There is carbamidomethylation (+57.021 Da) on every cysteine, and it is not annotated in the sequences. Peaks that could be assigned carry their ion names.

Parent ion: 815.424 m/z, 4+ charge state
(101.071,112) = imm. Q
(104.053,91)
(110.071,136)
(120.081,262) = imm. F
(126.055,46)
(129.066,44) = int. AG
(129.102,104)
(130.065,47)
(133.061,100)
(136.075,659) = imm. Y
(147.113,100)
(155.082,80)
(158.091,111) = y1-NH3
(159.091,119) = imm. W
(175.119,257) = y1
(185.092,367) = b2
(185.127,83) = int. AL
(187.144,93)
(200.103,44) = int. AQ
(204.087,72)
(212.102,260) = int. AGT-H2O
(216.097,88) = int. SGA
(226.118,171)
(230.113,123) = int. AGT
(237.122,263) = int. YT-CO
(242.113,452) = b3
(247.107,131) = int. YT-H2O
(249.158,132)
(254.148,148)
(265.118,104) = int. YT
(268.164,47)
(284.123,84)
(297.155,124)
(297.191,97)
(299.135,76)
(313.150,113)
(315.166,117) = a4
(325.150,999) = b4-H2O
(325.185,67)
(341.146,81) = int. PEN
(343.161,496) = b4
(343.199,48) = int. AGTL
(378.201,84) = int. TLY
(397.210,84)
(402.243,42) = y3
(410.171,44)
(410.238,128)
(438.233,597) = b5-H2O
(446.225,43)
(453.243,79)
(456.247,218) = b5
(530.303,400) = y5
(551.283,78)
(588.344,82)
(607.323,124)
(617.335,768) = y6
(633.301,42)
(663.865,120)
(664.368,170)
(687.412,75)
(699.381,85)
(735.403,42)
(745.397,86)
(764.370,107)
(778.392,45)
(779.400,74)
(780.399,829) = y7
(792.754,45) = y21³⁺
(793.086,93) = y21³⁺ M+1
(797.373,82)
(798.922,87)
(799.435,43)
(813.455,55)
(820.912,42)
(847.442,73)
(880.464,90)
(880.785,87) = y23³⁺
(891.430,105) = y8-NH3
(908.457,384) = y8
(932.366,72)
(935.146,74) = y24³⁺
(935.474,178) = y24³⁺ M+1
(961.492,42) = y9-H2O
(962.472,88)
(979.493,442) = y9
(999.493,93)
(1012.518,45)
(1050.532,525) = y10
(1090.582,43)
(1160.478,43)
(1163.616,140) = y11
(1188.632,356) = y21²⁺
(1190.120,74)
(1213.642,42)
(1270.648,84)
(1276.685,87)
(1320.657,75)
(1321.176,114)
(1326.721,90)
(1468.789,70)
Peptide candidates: {"(ac)-AAGTLYTYPENWRAFKALIAAQYSGAQVR": "near certain"}
Modifications: acetylation on the N-terminus
Monoisotopic mass: 3257.6622 Da
Matched intensity: 68%
Cleavages seen: 15 of 28
Protein match: Elongation factor 1-gamma (EEF1G, P26641)
Residues: 2-30
Neutral mass: 3257.667 Da

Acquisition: The sample derives from Homo sapiens. The digesting enzyme was trypsin. Peptides were fragmented with HCD.